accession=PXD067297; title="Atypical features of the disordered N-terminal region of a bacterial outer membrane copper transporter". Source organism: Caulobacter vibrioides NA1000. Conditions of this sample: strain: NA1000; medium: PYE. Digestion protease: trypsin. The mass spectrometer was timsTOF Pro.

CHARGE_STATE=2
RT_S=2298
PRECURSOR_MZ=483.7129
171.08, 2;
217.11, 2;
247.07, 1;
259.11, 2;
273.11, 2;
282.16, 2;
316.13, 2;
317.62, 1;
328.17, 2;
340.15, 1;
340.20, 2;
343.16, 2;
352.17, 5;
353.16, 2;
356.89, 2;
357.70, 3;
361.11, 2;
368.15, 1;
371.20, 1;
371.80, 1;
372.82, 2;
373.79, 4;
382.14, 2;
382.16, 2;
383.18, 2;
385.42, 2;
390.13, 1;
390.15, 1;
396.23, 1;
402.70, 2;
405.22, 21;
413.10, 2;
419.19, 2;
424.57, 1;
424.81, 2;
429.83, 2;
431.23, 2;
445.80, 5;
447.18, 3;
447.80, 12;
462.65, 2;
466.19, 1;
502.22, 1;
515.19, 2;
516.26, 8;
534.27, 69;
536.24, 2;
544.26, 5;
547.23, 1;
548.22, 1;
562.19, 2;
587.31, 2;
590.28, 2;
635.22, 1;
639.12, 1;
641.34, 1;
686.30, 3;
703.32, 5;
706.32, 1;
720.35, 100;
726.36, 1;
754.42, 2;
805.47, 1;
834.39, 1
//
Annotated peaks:
720.35,y5
534.27,y4
405.22,y3
516.26,y4-H2O
703.32,y5-NH3
352.17,y5-NH3++
562.19,b4
247.07,b2
First choice: DMWEMVR, probability 0.90
Mods: none
Formula: C41H63N11O12S2
Theoretical neutral mass: 965.4099 Da
Cleavages seen: 3 of 6
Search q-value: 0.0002
From protein: ABC transporter ATP-binding protein (CCNA_03483, A0A0H3CCD9)
Protein's organism: Caulobacter vibrioides
Neutral mass: 965.411 Da